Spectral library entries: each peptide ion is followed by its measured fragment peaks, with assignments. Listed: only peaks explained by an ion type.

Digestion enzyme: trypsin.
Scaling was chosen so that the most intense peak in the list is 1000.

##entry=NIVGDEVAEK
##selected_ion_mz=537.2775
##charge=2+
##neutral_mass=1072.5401
│ Ion m/z │ rel. int. │ ion │
│ 102.057 │ 45 │ imm(E) │
│ 200.139 │ 1000 │ a2 │
│ 228.134 │ 237 │ b2 │
│ 276.157 │ 44 │ y2 │
│ 302.097 │ 46 │ int GDE │
│ 327.204 │ 42 │ b3 │
│ 347.194 │ 143 │ y3 │
│ 401.166 │ 95 │ int VGDE │
│ 446.263 │ 71 │ y4 │
│ 575.301 │ 66 │ y5 │
│ 690.336 │ 50 │ y6 │
│ 747.350 │ 489 │ y7 │
│ 846.421 │ 792 │ y8 │
$$$$
ID confidence: secure, 99%

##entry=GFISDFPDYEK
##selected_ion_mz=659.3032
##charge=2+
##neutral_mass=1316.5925
│ Ion m/z │ rel. int. │ ion │
│ 120.081 │ 352 │ imm(F) │
│ 129.102 │ 123 │ y1-H2O │
│ 136.076 │ 23 │ imm(Y) │
│ 147.113 │ 63 │ y1 │
│ 177.102 │ 640 │ a2 │
│ 201.123 │ 79 │ int IS │
│ 203.065 │ 18 │ int SD │
│ 205.097 │ 340 │ b2 │
│ 213.087 │ 75 │ int PD │
│ 233.165 │ 34 │ int FI-CO │
│ 258.146 │ 34 │ y2-H2O │
│ 261.160 │ 11 │ int FI │
│ 276.156 │ 51 │ y2 │
│ 293.114 │ 22 │ int YE │
│ 298.140 │ 28 │ int ISD-H2O │
│ 316.151 │ 59 │ int ISD │
│ 318.182 │ 84 │ b3 │
│ 350.135 │ 42 │ int SDF │
│ 360.157 │ 19 │ int DFP │
│ 376.150 │ 82 │ int PDY │
│ 405.214 │ 30 │ b4 │
│ 439.219 │ 201 │ y3 │
│ 505.193 │ 128 │ int PDYE │
│ 554.243 │ 54 │ y4 │
│ 633.284 │ 59 │ y5-H2O │
│ 651.298 │ 731 │ y5 │
│ 780.358 │ 43 │ y6-H2O │
│ 798.366 │ 533 │ y6 │
│ 913.393 │ 281 │ y7 │
│ 982.420 │ 76 │ y8-H2O │
│ 1000.426 │ 1000 │ y8 │
│ 1113.510 │ 211 │ y9 │
$$$$
ID confidence: secure, 99%

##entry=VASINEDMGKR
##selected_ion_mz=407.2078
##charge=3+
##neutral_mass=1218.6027
│ Ion m/z │ rel. int. │ ion │
│ 143.115 │ 438 │ a2 │
│ 153.102 │ 54 │ b2-H2O │
│ 175.119 │ 263 │ y1 │
│ 240.135 │ 65 │ b3-H2O │
│ 258.145 │ 144 │ b3 │
│ 360.233 │ 96 │ y3 │
│ 491.278 │ 240 │ y4 │
│ 560.772 │ 92 │ y10++ │
│ 606.300 │ 323 │ y5 │
│ 717.337 │ 148 │ y6-H2O │
│ 735.346 │ 280 │ y6 │
│ 832.362 │ 234 │ y7-NH3 │
│ 849.388 │ 1000 │ y7 │
│ 962.486 │ 261 │ y8 │
│ 1049.510 │ 207 │ y9 │
$$$$
ID confidence: secure, 99%

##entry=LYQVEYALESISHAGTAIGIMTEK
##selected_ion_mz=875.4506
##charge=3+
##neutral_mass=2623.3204
│ Ion m/z │ rel. int. │ ion │
│ 101.070 │ 337 │ imm(Q) │
│ 110.071 │ 152 │ imm(H) │
│ 136.075 │ 1000 │ imm(Y) │
│ 147.112 │ 150 │ y1 │
│ 277.155 │ 240 │ b2 │
│ 292.130 │ 245 │ int YQ │
│ 377.203 │ 120 │ y3 │
│ 405.211 │ 361 │ b3 │
│ 508.243 │ 186 │ y4 │
│ 678.350 │ 292 │ y6 │
│ 758.377 │ 210 │ b13-H2O++ │
│ 1020.538 │ 271 │ y10 │
│ 1091.575 │ 291 │ y11 │
│ 1228.628 │ 232 │ y12 │
│ 1315.670 │ 465 │ y13 │
│ 1428.752 │ 101 │ y14 │
│ 1515.780 │ 139 │ y15 │
│ 1644.817 │ 198 │ y16 │
│ 1757.913 │ 302 │ y17 │
│ 1828.950 │ 405 │ y18 │
│ 1992.011 │ 531 │ y19 │
│ 2103.040 │ 153 │ y20-H2O │
│ 2121.063 │ 663 │ y20 │
│ 2220.120 │ 565 │ y21 │
│ 2330.167 │ 274 │ y22-H2O │
│ 2348.186 │ 275 │ y22 │
$$$$
ID confidence: secure, 99%